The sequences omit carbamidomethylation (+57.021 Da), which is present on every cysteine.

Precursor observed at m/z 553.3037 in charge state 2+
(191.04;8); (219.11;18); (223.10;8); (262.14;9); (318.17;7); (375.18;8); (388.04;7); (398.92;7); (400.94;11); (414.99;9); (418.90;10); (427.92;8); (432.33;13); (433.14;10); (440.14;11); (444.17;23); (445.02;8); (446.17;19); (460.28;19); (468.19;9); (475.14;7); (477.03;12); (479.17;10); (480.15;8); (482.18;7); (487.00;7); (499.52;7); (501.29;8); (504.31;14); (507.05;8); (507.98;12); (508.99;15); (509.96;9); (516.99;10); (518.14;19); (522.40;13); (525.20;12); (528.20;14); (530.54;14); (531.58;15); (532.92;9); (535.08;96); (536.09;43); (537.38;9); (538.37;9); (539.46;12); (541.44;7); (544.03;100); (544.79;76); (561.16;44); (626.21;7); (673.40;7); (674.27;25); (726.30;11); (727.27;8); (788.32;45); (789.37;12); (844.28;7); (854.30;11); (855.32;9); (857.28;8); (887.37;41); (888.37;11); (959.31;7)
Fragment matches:
262.14,y2+ +SR
375.18,y3+ +L
446.17,y4+ +A
561.16,y5+ +D
674.27,y6+ +L
788.32,y7+ +N
887.37,y8+ +V
444.17,y8++
219.11,b2+ +FA
318.17,b3+ +V
844.28,b8+
528.20,b5-NH3+
191.04,a2+
544.03,precursor-H2O++
789.37,y7+ isotope
888.37,y8+ isotope
Matches:
1. FAVNLDALSR [almost certain]
PTMs: none
Elemental formula: C49H80N14O15
Intensity explained: 37%
Neutral mass: 1104.593 Da

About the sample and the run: Origin (species): Escherichia coli. The sample was digested using trypsin. Fragmentation: CID. Fragment tolerance: 0.5 m/z.